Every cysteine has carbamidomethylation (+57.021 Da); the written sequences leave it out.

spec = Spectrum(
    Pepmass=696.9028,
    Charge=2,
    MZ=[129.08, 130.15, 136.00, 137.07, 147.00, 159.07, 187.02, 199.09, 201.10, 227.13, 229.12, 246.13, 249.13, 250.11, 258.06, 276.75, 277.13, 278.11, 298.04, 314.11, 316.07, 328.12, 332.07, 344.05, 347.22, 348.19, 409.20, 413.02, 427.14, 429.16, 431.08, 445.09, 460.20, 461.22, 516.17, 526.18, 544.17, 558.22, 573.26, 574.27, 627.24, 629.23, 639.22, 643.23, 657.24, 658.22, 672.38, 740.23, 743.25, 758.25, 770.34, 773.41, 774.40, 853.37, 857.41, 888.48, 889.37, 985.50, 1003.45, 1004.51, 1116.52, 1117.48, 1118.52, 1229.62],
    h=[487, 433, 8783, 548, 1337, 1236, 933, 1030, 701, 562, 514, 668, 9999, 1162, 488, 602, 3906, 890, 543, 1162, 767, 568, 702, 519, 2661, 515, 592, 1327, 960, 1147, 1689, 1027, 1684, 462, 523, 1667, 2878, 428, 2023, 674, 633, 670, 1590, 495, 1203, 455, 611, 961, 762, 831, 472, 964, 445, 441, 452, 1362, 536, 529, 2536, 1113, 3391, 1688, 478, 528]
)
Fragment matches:
ion	m/z
y1	147.00
y2	246.13
y3	347.22
y4	460.20
y5	573.26
y6	672.38
y7	773.41
y8	888.48
y9	1003.45
y10	1116.52
y11	1229.62
b2	277.13
y1-H2O	129.08
y2-NH3	229.12
y9-H2O	985.50
a2	249.13
y4 iso1	461.22
y5 iso1	574.27
y7 iso1	774.40
y8 iso1	889.37
y9 iso1	1004.51
y10 iso1	1117.48
Call: YLLDDTVLITVK
Confidence in the match: near certain
Mods: none | Formula: C65H109N13O20 | Share of listed intensity explained: 47% | From protein: Arginine biosynthesis bifunctional protein ArgJ (argJ, Q11AB4) | Protein's organism: Trichodesmium erythraeum | Precursor neutral mass: 1391.791 Da | Residues the ladder does not order: none

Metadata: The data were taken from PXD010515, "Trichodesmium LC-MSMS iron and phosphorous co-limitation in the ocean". Taxon: Trichodesmium erythraeum IMS101. Protease for the digest: trypsin. Instrument = Orbitrap Fusion. Expect fragment mass errors of up to 0.5 m/z.